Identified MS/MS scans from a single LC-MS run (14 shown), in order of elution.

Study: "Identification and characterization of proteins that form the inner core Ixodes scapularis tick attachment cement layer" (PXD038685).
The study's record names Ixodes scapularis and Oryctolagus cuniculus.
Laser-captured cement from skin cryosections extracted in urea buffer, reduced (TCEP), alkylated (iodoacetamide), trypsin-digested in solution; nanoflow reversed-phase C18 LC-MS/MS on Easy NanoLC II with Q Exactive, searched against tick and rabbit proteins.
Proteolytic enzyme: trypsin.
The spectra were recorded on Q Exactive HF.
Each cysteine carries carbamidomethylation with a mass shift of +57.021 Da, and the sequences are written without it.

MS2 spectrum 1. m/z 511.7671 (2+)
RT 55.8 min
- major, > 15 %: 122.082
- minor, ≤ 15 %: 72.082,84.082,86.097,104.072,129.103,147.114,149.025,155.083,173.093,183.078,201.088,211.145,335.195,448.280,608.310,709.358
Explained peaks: 147.114 y1 +K | 335.195 y3 +TS | 448.280 y4 +I | 608.310 y5 +C | 709.358 y6 +T | 201.088 b2 +EA | 129.103 y1-H2O | 183.078 b2-H2O | 173.093 a2 | 84.082 imm K-NH3 | 86.097 imm L/I
Interpretation: EALTCITSK (almost certain, 99%)
Matched intensity: 17% | Neutral mass: 1021.520 Da

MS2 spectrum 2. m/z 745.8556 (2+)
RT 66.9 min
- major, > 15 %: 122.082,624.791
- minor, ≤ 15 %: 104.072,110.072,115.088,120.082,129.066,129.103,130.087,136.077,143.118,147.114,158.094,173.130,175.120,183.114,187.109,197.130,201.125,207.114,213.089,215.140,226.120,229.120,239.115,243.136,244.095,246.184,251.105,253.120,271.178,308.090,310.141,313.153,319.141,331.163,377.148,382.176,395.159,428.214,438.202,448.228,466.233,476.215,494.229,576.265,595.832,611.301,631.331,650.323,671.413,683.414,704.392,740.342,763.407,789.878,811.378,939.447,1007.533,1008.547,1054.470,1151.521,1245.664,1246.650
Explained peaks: 175.120 y1 +R | 611.301 y4 +YCI | 740.342 y5 +E | 811.378 y6 +A | 939.447 y7 +Q | 1054.470 y8 +D | 1151.521 y9 +P | 576.265 y9++ | 624.791 y10++ +P | 243.136 b2 +EL | 158.094 y1-NH3 | 271.178 y2-NH3 | 215.140 a2 | 310.141 internal PPD | 438.202 internal PPDQ | 136.077 imm Y
Interpretation: ELPPDQAEYCIR (almost certain, 99%)
Matched intensity: 30% | Neutral mass: 1489.697 Da

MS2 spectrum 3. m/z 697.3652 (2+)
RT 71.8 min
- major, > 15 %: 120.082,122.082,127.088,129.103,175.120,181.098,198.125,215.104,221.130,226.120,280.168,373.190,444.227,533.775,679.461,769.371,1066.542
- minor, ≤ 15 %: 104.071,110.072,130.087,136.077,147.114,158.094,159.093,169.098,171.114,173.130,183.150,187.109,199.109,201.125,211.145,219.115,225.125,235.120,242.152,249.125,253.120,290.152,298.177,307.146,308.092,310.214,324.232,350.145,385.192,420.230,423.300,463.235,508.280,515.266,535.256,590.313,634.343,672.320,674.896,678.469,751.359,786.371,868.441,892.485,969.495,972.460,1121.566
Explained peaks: 147.114 y1 +K | 307.146 y2 +C | 420.230 y3 +I | 535.256 y4 +D | 672.320 y5 +H | 769.371 y6 +P | 385.192 y6++ | 868.441 y7 +V | 969.495 y8 +T | 1066.542 y9 +P | 533.775 y9++ | 590.313 y10++ +L | 215.104 b2 +VD | 129.103 y1-H2O | 130.087 y1-NH3 | 751.359 y6-H2O | 508.280 b5-H2O | 187.109 a2 | 280.168 internal PTV-H2O | 298.177 internal PTV | 463.235 internal PHDI | 110.072 imm H
Interpretation: VDLPTVPHDICK (almost certain, 99%)
Matched intensity: 36% | Organism: Ixodes scapularis | Neutral mass: 1392.716 Da

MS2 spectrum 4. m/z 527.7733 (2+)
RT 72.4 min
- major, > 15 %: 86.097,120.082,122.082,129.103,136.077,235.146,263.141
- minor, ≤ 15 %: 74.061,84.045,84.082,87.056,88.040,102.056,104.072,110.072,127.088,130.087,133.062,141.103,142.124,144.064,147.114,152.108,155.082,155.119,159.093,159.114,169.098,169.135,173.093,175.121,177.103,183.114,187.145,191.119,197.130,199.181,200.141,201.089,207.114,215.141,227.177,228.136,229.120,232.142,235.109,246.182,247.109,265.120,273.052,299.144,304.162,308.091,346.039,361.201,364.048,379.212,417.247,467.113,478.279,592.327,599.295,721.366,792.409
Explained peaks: 175.121 y1 +R | 232.142 y2 +G | 379.212 y3 +F | 478.279 y4 +V | 592.327 y5 +N | 721.366 y6 +E | 792.409 y7 +A | 263.141 b2 +VY | 361.201 y3-H2O | 235.146 a2 | 84.045 imm E-H2O | 87.056 imm N | 102.056 imm E | 120.082 imm F | 136.077 imm Y
Interpretation: VYAENVFGR (almost certain, 99%)
Matched intensity: 37% | Organism: Ixodes scapularis | Neutral mass: 1053.532 Da

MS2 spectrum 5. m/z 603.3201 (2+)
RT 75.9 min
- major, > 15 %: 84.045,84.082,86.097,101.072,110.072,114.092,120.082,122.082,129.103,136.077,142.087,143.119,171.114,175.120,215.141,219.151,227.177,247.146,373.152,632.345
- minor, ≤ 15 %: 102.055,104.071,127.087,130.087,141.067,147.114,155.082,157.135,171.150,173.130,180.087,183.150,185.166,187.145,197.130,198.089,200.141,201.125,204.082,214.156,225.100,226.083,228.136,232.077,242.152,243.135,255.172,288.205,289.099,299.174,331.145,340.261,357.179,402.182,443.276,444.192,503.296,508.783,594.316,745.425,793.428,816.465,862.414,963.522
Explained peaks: 175.120 y1 +R | 288.205 y2 +L | 503.296 y4 +QS | 632.345 y5 +E | 745.425 y6 +L | 816.465 y7 +A | 963.522 y8 +F | 225.100 b2-H2O | 226.083 b2-NH3 | 373.152 b3-NH3 | 444.192 b4-NH3 | 101.072 a1 | 594.316 parent-H2O++ | 84.045 imm E-H2O | 86.097 imm L/I | 102.055 imm E | 120.082 imm F
Interpretation: QNFALEQSLR (almost certain, 99%)
Matched intensity: 33% | Organism: Ixodes scapularis | Neutral mass: 1204.626 Da

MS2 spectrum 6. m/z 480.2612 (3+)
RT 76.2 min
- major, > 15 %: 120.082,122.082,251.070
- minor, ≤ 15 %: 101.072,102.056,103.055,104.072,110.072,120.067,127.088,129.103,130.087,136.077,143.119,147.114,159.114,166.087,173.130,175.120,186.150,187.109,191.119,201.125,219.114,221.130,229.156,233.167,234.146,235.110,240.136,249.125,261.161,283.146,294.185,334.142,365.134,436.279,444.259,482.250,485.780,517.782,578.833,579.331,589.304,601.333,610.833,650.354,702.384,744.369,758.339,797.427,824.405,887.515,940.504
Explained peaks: 147.114 y1 +K | 234.146 y2 +S | 887.515 y8 | 444.259 y8++ | 517.782 y9++ +M[+15.9949] | 610.833 y11++ +SV | 219.114 b2 +FA | 129.103 y1-H2O | 130.087 y1-NH3 | 187.109 y4-NH3++ | 485.780 y9-CH4SO++ | 578.833 y11-CH4SO++ | 191.119 a2 | 120.082 imm F | 579.331 y11-CH4SO++ 13C
Interpretation: FASVM[+15.9949]PFRPGVSK (highly likely, 90%)
Matched intensity: 31% | Neutral mass: 1437.762 Da

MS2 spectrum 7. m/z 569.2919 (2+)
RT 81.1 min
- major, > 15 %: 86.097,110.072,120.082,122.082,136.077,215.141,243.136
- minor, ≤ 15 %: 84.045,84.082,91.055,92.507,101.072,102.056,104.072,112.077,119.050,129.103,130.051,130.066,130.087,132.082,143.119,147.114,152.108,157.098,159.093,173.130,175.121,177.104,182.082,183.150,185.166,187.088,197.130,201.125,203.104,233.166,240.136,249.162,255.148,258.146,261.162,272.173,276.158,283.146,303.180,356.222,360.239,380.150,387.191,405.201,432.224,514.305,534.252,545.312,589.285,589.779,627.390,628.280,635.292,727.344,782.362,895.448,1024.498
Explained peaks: 147.114 y1 +K | 276.158 y2 +E | 405.201 y3 +E | 635.292 y5 +TE | 782.362 y6 +F | 895.448 y7 +L | 1024.498 y8 +E | 243.136 b2 +LE | 356.222 b3 +L | 129.103 y1-H2O | 130.087 y1-NH3 | 258.146 y2-H2O | 387.191 y3-H2O | 215.141 a2 | 233.166 internal LF-CO | 261.162 internal LF | 84.045 imm E-H2O | 84.082 imm K-NH3 | 86.097 imm L/I | 102.056 imm E | 120.082 imm F
Interpretation: LELFTEEEK (almost certain, 99%)
Matched intensity: 60% | Organism: Ixodes scapularis | Neutral mass: 1136.569 Da

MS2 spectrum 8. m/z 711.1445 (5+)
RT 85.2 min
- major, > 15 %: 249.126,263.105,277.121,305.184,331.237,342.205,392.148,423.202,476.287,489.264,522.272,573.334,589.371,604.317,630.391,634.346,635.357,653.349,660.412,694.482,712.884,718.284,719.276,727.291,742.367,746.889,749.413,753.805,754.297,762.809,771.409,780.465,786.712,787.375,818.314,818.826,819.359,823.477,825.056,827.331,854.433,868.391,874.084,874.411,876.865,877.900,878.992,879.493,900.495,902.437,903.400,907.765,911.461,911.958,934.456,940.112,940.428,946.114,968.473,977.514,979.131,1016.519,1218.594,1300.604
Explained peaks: 331.237 y3 +ALK | 634.346 y6 +STD | 771.409 y7 +H | 934.456 y8 +Y | 1218.594 y10 +FH | 742.367 y12++ +HQ | 968.473 y16++ | 786.712 y20+++ | 342.205 b3 +IID | 489.264 b4 +F | 1300.604 b22-H2O++
Interpretation: IIDFEVDTFNGEHVHLSDHQFHYHSTDALK (highly likely, 90%)
Matched intensity: 15% | Organism: Ixodes scapularis | Neutral mass: 3550.686 Da

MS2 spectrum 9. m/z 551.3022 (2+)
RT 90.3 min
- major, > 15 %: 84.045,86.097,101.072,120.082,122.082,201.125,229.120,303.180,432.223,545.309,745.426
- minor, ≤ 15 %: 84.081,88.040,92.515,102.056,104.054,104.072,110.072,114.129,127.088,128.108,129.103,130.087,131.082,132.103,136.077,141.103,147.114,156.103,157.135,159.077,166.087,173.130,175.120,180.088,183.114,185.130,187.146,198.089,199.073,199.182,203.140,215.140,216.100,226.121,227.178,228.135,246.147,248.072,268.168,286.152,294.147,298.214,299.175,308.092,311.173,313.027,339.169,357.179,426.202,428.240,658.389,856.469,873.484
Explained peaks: 175.120 y1 +R | 303.180 y2 +Q | 432.223 y3 +E | 545.309 y4 +L | 658.389 y5 +L | 745.426 y6 +S | 873.484 y7 +Q | 229.120 b2 +DL | 357.179 b3 +Q | 286.152 y2-NH3 | 428.240 y7-H2O++ | 339.169 b3-H2O | 426.202 b4-H2O | 88.040 a1 | 201.125 a2 | 198.089 internal QS-H2O | 199.182 internal LL-CO | 216.100 internal QS | 227.178 internal LL | 84.045 imm E-H2O | 86.097 imm L/I | 101.072 imm Q | 102.056 imm E
Interpretation: DLQSLLEQR (almost certain, 99%)
Matched intensity: 57% | Neutral mass: 1100.590 Da

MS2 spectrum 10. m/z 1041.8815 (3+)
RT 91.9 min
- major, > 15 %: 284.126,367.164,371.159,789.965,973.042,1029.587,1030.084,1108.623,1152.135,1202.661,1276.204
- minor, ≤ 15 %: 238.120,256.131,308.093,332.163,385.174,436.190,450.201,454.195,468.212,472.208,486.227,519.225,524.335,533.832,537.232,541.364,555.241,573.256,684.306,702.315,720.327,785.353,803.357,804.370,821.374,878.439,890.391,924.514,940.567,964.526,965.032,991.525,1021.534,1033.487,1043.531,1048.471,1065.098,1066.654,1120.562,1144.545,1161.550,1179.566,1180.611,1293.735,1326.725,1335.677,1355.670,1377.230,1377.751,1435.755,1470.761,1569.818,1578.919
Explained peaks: 541.364 y4 | 1066.654 y10 | 533.832 y10++ | 1578.919 y16 | 789.965 y16++ | 924.514 y19++ +GPD | 973.042 y20++ +P | 1029.587 y21++ +L | 1065.098 y22++ +A | 1108.623 y23++ +S | 1152.135 y24++ +S | 1202.661 y25++ +T | 1276.204 y26++ +F | 1326.725 y27++ +T | 1377.230 y28++ +T | 256.131 b3 +SPA | 371.159 b4 +D | 472.208 b5 +T | 573.256 b6 +T | 720.327 b7 +F | 821.374 b8 +T | 1179.566 b12 | 524.335 y4-NH3 | 964.526 y20-NH3++ | 238.120 b3-H2O | 454.195 b5-H2O | 555.241 b6-H2O | 702.315 b7-H2O | 803.357 b8-H2O | 890.391 b9-H2O | 1048.471 b11-H2O | 1161.550 b12-H2O | 284.126 internal PAD | 367.164 internal PGPD | 385.174 internal PADT | 486.227 internal PADTT | 965.032 y20-NH3++ 13C | 1030.084 y21++ 13C
Interpretation: SPADTTFTSSALPGPDAAVAAEGQVVAAPLRR (highly likely, 90%)
Matched intensity: 78% | Organism: Ixodes scapularis | Neutral mass: 3122.623 Da

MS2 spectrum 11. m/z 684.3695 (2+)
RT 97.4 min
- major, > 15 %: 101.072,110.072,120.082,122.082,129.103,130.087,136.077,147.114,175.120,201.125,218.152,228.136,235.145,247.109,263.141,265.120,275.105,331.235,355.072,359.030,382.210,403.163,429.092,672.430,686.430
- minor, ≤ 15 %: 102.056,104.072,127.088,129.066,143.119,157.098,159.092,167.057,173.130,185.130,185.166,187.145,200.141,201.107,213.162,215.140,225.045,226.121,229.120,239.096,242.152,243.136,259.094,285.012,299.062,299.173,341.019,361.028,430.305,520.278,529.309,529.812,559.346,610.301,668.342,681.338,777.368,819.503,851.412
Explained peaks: 147.114 y1 +K | 218.152 y2 +A | 331.235 y3 +I | 430.305 y4 +V | 559.346 y5 +E | 672.430 y6 +L | 819.503 y7 +F | 129.103 y1-H2O | 130.087 y1-NH3 | 200.141 y2-H2O | 201.125 y2-NH3 | 529.309 y9-H2O++ | 275.105 b2-H2O | 403.163 b3-H2O | 102.056 a1 | 265.120 a2 | 101.072 imm Q | 120.082 imm F | 136.077 imm Y
Interpretation: EYQQFLEVIAK (almost certain, 99%)
Matched intensity: 38% | Organism: Ixodes scapularis | Neutral mass: 1366.724 Da

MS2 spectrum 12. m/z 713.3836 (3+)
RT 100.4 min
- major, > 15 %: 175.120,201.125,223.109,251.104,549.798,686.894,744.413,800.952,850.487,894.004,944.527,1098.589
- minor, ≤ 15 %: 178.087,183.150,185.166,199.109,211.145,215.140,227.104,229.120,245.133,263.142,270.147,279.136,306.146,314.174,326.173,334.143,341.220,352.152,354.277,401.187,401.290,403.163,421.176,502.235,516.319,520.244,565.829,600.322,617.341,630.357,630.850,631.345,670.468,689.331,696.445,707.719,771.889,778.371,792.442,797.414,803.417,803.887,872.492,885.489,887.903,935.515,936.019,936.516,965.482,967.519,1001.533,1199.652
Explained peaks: 175.120 y1 +R | 617.341 y5 | 565.829 y9++ | 630.357 y10++ +E | 686.894 y11++ +L | 744.413 y12++ +D | 800.952 y13++ +I | 850.487 y14++ +V | 894.004 y15++ +S | 944.527 y16++ +T | 251.104 b2 +SY | 352.152 b3 +T | 792.442 y13-NH3++ | 885.489 y15-NH3++ | 935.515 y16-H2O++ | 936.019 y16-NH3++ | 334.143 b3-H2O | 421.176 b4-H2O | 520.244 b5-H2O | 223.109 a2 | 707.719 parent-NH3+++ | 201.125 internal ID-CO | 229.120 internal ID | 245.133 internal MI | 936.516 y16-NH3++ 13C
Interpretation: SYTSVIDLEMILRGQKER (almost certain, 99%)
Matched intensity: 65% | Organism: Ixodes scapularis | Neutral mass: 2137.129 Da

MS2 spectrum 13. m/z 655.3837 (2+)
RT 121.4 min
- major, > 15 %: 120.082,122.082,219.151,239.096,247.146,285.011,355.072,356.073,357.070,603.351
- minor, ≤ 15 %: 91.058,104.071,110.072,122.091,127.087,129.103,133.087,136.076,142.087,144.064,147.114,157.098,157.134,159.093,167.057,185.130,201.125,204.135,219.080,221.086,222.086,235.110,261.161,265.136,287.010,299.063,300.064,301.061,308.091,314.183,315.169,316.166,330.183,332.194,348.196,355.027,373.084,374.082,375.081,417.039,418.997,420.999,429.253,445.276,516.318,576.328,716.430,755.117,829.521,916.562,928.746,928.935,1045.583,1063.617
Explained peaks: 147.114 y1 +K | 204.135 y2 +G | 332.194 y3 +Q | 445.276 y4 +L | 516.318 y5 +A | 603.351 y6 +S | 716.430 y7 +I | 829.521 y8 +L | 916.562 y9 +S | 1063.617 y10 +F | 247.146 b2 +FV | 129.103 y1-H2O | 314.183 y3-H2O | 315.169 y3-NH3 | 576.328 b5-H2O | 219.151 a2 | 330.183 internal FSL-H2O | 348.196 internal FSL | 120.082 imm F
Interpretation: FVFSLISALQGK (almost certain, 99%)
Matched intensity: 34% | Neutral mass: 1308.753 Da

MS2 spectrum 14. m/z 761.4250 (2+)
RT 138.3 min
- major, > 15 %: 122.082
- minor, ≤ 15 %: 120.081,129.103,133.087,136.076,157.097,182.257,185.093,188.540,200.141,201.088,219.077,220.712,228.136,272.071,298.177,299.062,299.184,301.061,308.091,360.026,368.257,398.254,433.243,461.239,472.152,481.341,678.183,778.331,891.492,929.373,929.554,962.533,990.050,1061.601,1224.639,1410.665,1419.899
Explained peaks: 962.533 y8 | 1061.601 y9 +V | 1224.639 y10 +Y | 185.093 b2 +SP | 298.177 b3 +L | 461.239 b4 +Y | 891.492 b8 | 157.097 a2 | 433.243 a4 | 120.081 imm F | 136.076 imm Y
Interpretation: SPLYVAFLDDLLR (highly likely, 90%)
Matched intensity: 26% | Neutral mass: 1520.835 Da